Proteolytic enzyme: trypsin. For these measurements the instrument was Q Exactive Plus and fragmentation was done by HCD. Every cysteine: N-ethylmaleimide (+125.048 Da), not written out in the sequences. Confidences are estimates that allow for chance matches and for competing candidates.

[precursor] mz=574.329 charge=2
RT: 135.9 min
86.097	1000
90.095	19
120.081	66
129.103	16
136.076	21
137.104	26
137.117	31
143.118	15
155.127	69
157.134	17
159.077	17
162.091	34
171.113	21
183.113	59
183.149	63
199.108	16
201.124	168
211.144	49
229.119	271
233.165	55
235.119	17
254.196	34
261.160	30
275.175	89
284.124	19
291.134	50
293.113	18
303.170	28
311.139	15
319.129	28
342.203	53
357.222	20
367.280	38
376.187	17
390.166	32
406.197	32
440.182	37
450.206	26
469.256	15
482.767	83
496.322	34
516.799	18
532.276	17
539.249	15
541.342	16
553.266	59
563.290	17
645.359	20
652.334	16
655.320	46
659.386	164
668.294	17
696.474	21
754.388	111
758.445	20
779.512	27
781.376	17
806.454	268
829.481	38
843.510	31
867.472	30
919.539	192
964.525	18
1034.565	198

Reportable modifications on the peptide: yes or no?
The answer is yes: a heavy SILAC label on K9.

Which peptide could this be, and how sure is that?
* IDIFYELVK[+8.0142] (confidence 0.99)

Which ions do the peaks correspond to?
86.10 → Imm-L/I
120.08 → Imm-F
136.08 → Imm-Y
137.12 → y1-18
155.13 → y1
201.12 → a2
229.12 → b2
233.17 → int(IF-28)
254.20 → y2
261.16 → int(IF)
293.11 → int(YE)
311.14 → int(FY)
342.20 → b3
367.28 → y3
376.19 → int(DIF)
406.20 → int(YEL)
440.18 → int(FYE)
496.32 → y4
539.25 → int(DIFY)
553.27 → int(IFYE)
652.33 → b5
659.39 → y5
781.38 → b6
806.45 → y6
919.54 → y7
1034.57 → y8

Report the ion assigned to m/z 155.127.
The m/z 155.127 peak is y1, meaning the last residue (K), charge 1+.

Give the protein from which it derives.
Eukaryotic translation initiation factor 5 (eIF5, Q9VXK6), residues 261 to 269.

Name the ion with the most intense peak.
The peak at m/z 86.097 belongs to Imm-L/I, i.e. the immonium ion of leucine or isoleucine.

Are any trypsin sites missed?
The peptide contains none.